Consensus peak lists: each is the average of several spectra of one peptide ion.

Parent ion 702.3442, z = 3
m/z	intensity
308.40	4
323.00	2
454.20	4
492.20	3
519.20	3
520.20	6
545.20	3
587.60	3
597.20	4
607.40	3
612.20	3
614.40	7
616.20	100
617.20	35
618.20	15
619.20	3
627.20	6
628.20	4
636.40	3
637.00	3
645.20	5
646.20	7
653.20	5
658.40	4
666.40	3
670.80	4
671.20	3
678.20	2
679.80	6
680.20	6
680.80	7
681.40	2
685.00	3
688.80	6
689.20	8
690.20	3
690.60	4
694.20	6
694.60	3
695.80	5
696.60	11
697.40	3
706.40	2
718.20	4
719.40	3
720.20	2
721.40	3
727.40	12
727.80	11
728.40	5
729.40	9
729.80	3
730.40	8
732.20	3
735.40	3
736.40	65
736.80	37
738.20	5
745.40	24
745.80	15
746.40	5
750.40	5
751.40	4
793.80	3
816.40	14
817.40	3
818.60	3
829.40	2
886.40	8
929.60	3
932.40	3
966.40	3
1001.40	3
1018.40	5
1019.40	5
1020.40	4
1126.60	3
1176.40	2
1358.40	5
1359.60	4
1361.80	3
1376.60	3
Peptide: SEESSSSGPAVSALSIPAIC[Carbamidomethyl]R
Match probability: 99%
Modified residues: carbamidomethylation on C20 | Elemental formula: C86H145N25O34S | Backbone bonds with an ion: 9 of 20 | Residues the ladder does not order: S1-S5, G8-V11, S12-A13, I19-R21
Marked peaks:
519.20 → y4
616.20 → y5 +P
729.40 → y6 +I
816.40 → y7 +S
929.60 → y8 +L
706.40 → y14²⁺
520.20 → b5
694.20 → b7 +SS
1018.40 → b11
1176.40 → b13 +SA
1376.60 → b15 +LS
689.20 → b15²⁺
745.40 → b16²⁺ +I
829.40 → b18²⁺ +PA
736.40 → b16-H2O²⁺
696.60 → prec-H2O³⁺
617.20 → y5 M+1
817.40 → y7 M+1

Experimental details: The analysed material came from Danio rerio. The method of fragmentation was CID. Fragments were measured at unit resolution, so match them within 0.5 m/z.